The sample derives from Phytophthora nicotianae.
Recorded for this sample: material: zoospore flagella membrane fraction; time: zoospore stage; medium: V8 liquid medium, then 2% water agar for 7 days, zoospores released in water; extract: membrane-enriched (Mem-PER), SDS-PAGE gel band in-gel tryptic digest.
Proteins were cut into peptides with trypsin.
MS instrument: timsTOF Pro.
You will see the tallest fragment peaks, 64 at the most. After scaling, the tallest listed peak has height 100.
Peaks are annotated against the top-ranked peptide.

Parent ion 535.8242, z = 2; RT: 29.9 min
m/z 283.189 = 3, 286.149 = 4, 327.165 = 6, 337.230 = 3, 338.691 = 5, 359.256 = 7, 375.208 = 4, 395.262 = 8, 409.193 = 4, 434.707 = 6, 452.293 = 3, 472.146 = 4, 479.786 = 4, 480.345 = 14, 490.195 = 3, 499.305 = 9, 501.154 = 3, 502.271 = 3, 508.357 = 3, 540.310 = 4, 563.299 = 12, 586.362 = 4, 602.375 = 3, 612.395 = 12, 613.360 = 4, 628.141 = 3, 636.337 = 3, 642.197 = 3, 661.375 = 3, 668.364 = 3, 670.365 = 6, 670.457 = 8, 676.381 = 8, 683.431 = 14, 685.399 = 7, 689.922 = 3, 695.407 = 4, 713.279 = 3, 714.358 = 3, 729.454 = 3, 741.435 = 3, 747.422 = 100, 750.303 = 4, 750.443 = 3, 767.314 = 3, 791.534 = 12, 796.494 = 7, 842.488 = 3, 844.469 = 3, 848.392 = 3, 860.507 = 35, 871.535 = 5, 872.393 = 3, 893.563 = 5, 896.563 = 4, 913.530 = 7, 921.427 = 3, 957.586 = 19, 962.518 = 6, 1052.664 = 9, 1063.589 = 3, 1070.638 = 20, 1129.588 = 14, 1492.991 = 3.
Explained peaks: y7 = 747.422 | y8 = 860.507 | prec = 1070.638 | y5 = 563.299 | y6 = 676.381 | b4 = 395.262 | y6++ = 338.691 | y9-CH4SO = 893.563 | b5 = 508.357
Rank 1: LPIAIGM(ox)ALR (90%)
Chemical formula: C48H87N13O12S | Error: +1.9 ppm | Matched intensity: 40% | Cleavages seen: 4 of 9 | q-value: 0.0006 | Precursor neutral mass: 1069.634 Da | Order not fixed by the main ion series: L1-P2, G6-R10